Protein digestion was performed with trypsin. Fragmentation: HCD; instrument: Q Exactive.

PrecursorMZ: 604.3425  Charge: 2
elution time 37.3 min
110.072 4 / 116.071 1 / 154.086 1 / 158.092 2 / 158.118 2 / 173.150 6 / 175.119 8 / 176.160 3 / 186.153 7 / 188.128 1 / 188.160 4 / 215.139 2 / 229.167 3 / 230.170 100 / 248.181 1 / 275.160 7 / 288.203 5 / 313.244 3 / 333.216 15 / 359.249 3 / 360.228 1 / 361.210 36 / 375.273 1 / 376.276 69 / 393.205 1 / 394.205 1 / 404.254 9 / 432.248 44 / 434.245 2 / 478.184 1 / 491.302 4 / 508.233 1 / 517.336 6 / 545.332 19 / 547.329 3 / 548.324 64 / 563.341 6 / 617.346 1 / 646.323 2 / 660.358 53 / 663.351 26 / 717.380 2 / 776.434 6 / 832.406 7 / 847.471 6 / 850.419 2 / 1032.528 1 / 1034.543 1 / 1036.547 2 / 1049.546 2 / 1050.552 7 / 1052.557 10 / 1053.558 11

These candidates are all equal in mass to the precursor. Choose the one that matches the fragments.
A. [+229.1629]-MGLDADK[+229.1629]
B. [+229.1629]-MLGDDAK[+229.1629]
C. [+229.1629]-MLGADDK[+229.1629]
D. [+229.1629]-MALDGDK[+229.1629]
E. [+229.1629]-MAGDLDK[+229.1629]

The answer is [+229.1629]-MALDGDK[+229.1629], option D. Matched ions (b and y): 6 for A, 4 for B, 6 for C, 12 for D and 8 for E.

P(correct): 0.99
Explained peaks:
230.17	cleaved tag
376.28	y1
548.32	y3
660.36	b4
432.25	b2
361.21	b1
663.35	y4
545.33	b3
333.22	a1
404.25	a2
832.41	b6
517.34	a3
847.47	y6
776.43	y5
491.30	y2
359.25	y1-NH3
646.32	y4-NH3
717.38	b5